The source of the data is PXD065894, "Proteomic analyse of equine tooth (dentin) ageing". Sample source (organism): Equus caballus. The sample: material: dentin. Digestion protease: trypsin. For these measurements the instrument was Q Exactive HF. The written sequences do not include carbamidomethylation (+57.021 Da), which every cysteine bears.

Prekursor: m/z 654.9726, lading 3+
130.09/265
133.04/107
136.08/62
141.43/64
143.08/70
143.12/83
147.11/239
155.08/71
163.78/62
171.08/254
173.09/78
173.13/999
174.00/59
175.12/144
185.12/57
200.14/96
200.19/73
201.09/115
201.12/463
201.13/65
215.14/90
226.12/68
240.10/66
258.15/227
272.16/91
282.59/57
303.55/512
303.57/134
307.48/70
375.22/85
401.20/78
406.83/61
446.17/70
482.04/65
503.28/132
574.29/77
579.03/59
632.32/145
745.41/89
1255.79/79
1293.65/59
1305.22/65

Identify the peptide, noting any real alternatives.
* SLAELGDCNEELEQVEK	99%

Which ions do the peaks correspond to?
y1-NH3 = 130.09; immonium C(cam) = 133.04; y1 = 147.11; internal AE-CO = 173.09; a2 = 173.13; internal AE = 201.09; b2 = 201.12; y2-H2O = 258.15; b3 = 272.16; y3 = 375.22; b4 = 401.20; internal LGDC = 446.17; y4 = 503.28; y5 = 632.32; y6 = 745.41

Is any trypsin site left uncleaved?
It has none.

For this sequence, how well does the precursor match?
Referenced to the computed m/z of 654.9702, the error is +3.6 ppm.

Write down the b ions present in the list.
b2, b3 and b4.

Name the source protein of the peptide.
Spondin-1 (SPON1, F6TRQ6), residues 660 to 676.